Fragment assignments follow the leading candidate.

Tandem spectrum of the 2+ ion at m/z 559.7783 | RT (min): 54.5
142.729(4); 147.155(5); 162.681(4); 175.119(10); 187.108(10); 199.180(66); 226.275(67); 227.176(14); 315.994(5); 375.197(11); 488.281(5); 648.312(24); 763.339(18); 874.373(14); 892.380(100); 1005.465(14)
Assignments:
y1	175.12
a2	199.18
b2	227.18
y3	375.20
y4	488.28
y5	648.31
y6	763.34
y7-H2O	874.37
y7	892.38
y8	1005.47
Rank 1: LIEDC(+57.02)LAER
Confidence in the match: 0.99
Modifications: carbamidomethylation on C5
Theoretical neutral mass: 1117.5438 Da
Cleavages seen: 7 of 8
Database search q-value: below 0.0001
Protein match: Clp ATPase C-terminal domain-containing protein (CHLRE_02g143307v5, A0A2K3E4J3)
Location: 3-11
Precursor neutral mass: 1117.542 Da
Order not shown by the fragments: A7-E8

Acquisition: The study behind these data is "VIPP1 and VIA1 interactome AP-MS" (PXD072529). Organisms in this study: Synechocystis sp. PCC 6803 and Chlamydomonas reinhardtii. Digestion of the proteins employed trypsin. The fragmentation method was HCD.